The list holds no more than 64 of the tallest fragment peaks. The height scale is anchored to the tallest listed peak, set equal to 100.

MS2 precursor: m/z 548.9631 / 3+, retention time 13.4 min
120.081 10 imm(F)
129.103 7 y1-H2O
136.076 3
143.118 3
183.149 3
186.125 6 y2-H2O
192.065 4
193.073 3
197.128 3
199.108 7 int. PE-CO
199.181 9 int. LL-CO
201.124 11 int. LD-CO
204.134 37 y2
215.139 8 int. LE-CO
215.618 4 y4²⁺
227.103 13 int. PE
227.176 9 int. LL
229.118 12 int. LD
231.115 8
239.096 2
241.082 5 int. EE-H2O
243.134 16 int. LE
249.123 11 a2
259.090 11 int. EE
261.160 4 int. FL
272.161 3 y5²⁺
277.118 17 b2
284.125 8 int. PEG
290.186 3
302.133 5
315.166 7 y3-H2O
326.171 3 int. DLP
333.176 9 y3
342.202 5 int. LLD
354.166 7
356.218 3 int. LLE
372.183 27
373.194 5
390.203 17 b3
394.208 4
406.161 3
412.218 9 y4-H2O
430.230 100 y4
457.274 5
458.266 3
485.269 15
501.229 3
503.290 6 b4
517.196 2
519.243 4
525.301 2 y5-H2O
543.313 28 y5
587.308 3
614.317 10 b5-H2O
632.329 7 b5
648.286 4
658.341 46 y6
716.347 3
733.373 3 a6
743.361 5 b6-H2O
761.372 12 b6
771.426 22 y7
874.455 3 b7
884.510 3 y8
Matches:
- EFLLEELLDLPEGK (99%)
Modified residues: none
Calculated monoisotopic mass: 1643.8658 Da
Bonds covered: 11 of 13
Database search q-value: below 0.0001
Precursor neutral mass: 1643.867 Da
Stretches of unproven order: E1-F2, G13-K14

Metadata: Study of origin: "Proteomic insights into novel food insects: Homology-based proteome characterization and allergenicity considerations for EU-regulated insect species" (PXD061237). Sample conditions: material: dried whole insect powder. Proteins were proteolysed with trypsin. These spectra were measured on Q Exactive HF.